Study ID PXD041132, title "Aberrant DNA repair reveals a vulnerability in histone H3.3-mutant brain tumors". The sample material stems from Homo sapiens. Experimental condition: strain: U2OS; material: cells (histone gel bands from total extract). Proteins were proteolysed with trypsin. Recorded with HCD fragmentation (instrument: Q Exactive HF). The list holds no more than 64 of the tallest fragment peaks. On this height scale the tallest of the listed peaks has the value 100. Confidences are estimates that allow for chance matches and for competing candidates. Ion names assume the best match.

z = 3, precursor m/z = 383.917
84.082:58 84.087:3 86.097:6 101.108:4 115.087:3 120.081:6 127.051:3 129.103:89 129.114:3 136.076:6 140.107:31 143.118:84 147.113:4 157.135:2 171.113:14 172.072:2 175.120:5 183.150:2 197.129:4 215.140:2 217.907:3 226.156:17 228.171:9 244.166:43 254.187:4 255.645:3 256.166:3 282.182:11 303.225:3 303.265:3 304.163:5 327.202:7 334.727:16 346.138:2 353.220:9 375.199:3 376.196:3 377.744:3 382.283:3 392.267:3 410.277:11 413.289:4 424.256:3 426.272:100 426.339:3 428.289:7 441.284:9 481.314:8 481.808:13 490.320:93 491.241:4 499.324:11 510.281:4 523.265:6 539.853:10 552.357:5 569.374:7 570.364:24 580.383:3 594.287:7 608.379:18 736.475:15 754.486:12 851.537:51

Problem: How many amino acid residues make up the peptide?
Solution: Its length is 10 residues.

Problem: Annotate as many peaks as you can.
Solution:
147.11  y1
244.17  y2
428.29  y3
499.32  y4
570.36  y5
754.49  y6
377.74  y6++
851.54  y7
426.27  y7++
490.32  y8++
539.85  y9++
171.11  b2
580.38  b5
129.10  y1-H2O
226.16  y2-H2O
410.28  y3-H2O
481.31  y4-H2O
481.81  y8-NH3++
282.18  b3-NH3
353.22  b7-NH3++
143.12  a2
228.17  VK internal
256.17  K[Propionyl]A internal
327.20  K[Propionyl]AA internal
424.26  PK[Propionyl]AA internal
608.38  PK[Propionyl]AAK[Propionyl] internal
84.08  K-NH3 immonium
101.11  K immonium

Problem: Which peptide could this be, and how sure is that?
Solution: AVKPK[Propionyl]AAK[Propionyl]PK (probable)

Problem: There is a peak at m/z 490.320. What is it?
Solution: For m/z 490.320, the assignment is y8++: the last 8 residues (KPKAAKPK), charge 2+.